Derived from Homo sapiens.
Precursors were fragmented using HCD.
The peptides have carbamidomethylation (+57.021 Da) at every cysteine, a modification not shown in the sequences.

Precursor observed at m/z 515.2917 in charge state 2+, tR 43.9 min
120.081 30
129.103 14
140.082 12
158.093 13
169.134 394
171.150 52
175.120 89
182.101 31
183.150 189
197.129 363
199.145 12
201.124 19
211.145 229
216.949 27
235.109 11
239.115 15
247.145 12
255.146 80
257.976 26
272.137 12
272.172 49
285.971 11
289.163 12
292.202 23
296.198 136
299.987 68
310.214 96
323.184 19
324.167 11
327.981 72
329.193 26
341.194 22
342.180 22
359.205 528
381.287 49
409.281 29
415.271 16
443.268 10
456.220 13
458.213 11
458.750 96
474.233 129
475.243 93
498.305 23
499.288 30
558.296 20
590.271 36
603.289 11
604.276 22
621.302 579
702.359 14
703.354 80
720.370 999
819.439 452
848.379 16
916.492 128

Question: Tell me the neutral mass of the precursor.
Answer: Evaluating 2 × (m/z − 1.00728) gives 1028.569 Da.

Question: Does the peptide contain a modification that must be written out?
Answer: Negative.

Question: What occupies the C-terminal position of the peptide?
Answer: That is arginine (R).

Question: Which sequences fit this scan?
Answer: LPVVFDSPR
Confidence: 99%

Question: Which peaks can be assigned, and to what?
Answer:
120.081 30 imm F
129.103 14 none
140.082 12 none
158.093 13 y1-NH3
169.134 394 internal PV-CO
171.150 52 internal VV-CO
175.120 89 y1
182.101 31 none
183.150 189 a2
197.129 363 internal PV
199.145 12 internal VV
201.124 19 none
211.145 229 b2
216.949 27 none
235.109 11 none
239.115 15 none
247.145 12 internal VF
255.146 80 y2-NH3
257.976 26 none
272.137 12 none
272.172 49 y2
285.971 11 none
289.163 12 none
292.202 23 b3-H2O
296.198 136 internal PVV
299.987 68 none
310.214 96 b3
323.184 19 none
324.167 11 none
327.981 72 none
329.193 26 none
341.194 22 y3-H2O
342.180 22 y3-NH3
359.205 528 y3
381.287 49 a4
409.281 29 b4
415.271 16 none
443.268 10 internal PVVF
456.220 13 y4-H2O
458.213 11 none
458.750 96 y8²⁺
474.233 129 y4
475.243 93 none
498.305 23 none
499.288 30 none
558.296 20 internal PVVFD
590.271 36 none
603.289 11 y5-H2O
604.276 22 y5-NH3
621.302 579 y5
702.359 14 y6-H2O
703.354 80 none
720.370 999 y6
819.439 452 y7
848.379 16 none
916.492 128 y8

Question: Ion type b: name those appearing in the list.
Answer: b2, b3 and b4.

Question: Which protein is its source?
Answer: Protein-arginine deiminase type-3 (PADI3, Q9ULW8), residues 364 to 372; the same sequence is also encoded elsewhere (other genes: 1).